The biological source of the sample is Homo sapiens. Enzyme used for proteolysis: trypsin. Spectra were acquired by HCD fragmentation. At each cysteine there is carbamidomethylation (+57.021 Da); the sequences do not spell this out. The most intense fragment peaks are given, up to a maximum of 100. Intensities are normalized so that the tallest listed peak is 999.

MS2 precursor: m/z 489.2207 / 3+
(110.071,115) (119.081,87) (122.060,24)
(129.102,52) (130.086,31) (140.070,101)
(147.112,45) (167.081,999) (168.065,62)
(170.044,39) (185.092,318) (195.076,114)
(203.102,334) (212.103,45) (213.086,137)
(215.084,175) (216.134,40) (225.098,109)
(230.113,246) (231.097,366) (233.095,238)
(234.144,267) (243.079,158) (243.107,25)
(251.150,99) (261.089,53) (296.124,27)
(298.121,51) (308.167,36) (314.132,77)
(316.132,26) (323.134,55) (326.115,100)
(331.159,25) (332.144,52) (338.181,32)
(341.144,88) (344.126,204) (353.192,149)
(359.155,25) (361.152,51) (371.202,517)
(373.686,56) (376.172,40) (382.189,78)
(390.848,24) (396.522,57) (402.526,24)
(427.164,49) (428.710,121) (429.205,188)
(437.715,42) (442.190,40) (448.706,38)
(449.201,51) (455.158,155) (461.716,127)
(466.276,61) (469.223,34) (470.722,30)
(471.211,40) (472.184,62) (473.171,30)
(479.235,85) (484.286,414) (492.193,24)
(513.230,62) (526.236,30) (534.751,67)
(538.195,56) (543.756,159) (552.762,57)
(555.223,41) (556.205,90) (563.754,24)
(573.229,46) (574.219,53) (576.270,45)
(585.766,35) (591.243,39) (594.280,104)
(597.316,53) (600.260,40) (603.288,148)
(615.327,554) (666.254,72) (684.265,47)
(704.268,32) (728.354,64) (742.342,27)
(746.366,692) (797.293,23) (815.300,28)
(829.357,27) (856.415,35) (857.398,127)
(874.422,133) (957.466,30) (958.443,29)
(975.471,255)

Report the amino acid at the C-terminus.
Lysine [K].

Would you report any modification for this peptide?
No.

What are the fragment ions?
147.112 [y1], 234.144 [y2], 371.202 [y3], 484.286 [y4], 615.327 [y5], 308.167 [y5 2+], 746.366 [y6], 373.686 [y6 2+], 874.422 [y7], 437.715 [y7 2+], 975.471 [y8], 552.762 [y9 2+], 603.288 [y10 2+], 402.526 [y10 3+], 261.089 [b2], 129.102 [y1-H2O], 130.086 [y1-NH3], 216.134 [y2-H2O], 353.192 [y3-H2O], 466.276 [y4-H2O], 597.316 [y5-H2O], 728.354 [y6-H2O], 856.415 [y7-H2O], 857.398 [y7-NH3], 428.710 [y7-H2O 2+], 429.205 [y7-NH3 2+], 957.466 [y8-H2O], 958.443 [y8-NH3], 479.235 [y8-H2O 2+], 543.756 [y9-H2O 2+], 594.280 [y10-H2O 2+], 243.079 [b2-H2O], 344.126 [b3-H2O], 473.171 [b4-H2O], 574.219 [b5-H2O], 233.095 [a2], 203.102 [TE-CO internal], 212.103 [TQ-H2O internal], 213.086 [TE-H2O internal], 225.098 [HS internal], 230.113 [TQ internal], 231.097 [TE internal], 251.150 [IH internal], 314.132 [TET-H2O internal], 332.144 [TET internal], 338.181 [IHS internal], 341.144 [ETQ-H2O internal], 359.155 [ETQ internal], 361.152 [TQM internal], 376.172 [MMI internal], 382.189 [MIH internal], 469.223 [MIHS internal], 492.193 [TQMM internal], 513.230 [MMIH internal], 110.071 [Imm-H]

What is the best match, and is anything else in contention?
EMTETQMMIHSK 99%